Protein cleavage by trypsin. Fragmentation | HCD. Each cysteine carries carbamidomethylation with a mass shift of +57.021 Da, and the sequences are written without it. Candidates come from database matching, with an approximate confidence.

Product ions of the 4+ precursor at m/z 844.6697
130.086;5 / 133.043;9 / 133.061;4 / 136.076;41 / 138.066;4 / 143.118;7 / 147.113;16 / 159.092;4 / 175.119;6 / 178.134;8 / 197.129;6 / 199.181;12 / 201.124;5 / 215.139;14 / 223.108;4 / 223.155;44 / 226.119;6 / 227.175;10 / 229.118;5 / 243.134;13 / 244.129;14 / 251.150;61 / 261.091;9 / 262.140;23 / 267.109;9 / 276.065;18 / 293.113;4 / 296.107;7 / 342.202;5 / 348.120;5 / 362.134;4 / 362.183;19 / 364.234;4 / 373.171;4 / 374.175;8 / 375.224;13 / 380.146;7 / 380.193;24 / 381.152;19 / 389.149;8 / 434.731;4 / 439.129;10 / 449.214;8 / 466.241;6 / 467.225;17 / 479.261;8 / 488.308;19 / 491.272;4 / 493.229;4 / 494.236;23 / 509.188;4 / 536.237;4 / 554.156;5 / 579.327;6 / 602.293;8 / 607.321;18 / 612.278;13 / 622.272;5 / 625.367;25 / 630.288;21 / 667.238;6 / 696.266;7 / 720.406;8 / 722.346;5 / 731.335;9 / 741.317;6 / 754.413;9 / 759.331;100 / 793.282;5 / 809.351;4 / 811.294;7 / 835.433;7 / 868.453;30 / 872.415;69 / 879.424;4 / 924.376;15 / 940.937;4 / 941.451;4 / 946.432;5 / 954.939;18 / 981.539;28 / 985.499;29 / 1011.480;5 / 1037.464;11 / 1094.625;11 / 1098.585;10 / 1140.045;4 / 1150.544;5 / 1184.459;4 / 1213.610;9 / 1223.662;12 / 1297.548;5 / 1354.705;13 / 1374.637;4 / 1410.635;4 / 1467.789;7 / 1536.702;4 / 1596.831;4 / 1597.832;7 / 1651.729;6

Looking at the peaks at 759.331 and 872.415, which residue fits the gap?
The residue mass of leucine or isoleucine (L/I) is 113.084, which matches the gap of 113.084.

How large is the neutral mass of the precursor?
3374.650 Da, which is the difference m/z − 1.00728 multiplied by 4.

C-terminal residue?
Lysine (K).

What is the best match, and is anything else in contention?
HLESYEILLDCYDKEIMEILNEHLLDK (secure)

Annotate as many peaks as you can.
y1 147.113 | y2 262.140 | y3 375.224 | y4 488.308 | y5 625.367 | y6 754.413 | y7 868.453 | y7^2 434.731 | y8 981.539 | y8^2 491.272 | y9 1094.625 | y10 1223.662 | y11 1354.705 | y12 1467.789 | y13 1596.831 | b2 251.150 | b3 380.193 | b4 467.225 | b5 630.288 | b6 759.331 | b7 872.415 | b8 985.499 | b9 1098.585 | b10 1213.610 | b12 1536.702 | b13 1651.729 | b15^2 954.939 | b16^2 1011.480 | y1-NH3 130.086 | y2-H2O 244.129 | b3-H2O 362.183 | b4-H2O 449.214 | b5-H2O 612.278 | b6-H2O 741.317 | b15-NH3^2 946.432 | a2 223.155 | a5 602.293 | a6 731.335 | internal IL-CO 199.181 | internal LD-CO 201.124 | internal LE-CO 215.139 | internal IL 227.175 | internal LD 229.118 | internal LE 243.134 | internal ME 261.091 | internal EH 267.109 | internal DC 276.065 | internal YE 293.113 | internal LLD 342.202 | internal ESY-H2O 362.134 | internal HLL 364.234 | internal DKE 373.171 | internal EIM 374.175 | internal ESY 380.146 | internal NEH 381.152 | internal LDC 389.149 | internal DCY 439.129 | internal HLLD 479.261 | internal LESY 493.229 | internal LNEH 494.236 | internal ESYE 509.188 | internal YDKE 536.237 | internal DCYD 554.156 | imm C(cam) 133.043 | imm Y 136.076 | y13 isotope 1597.832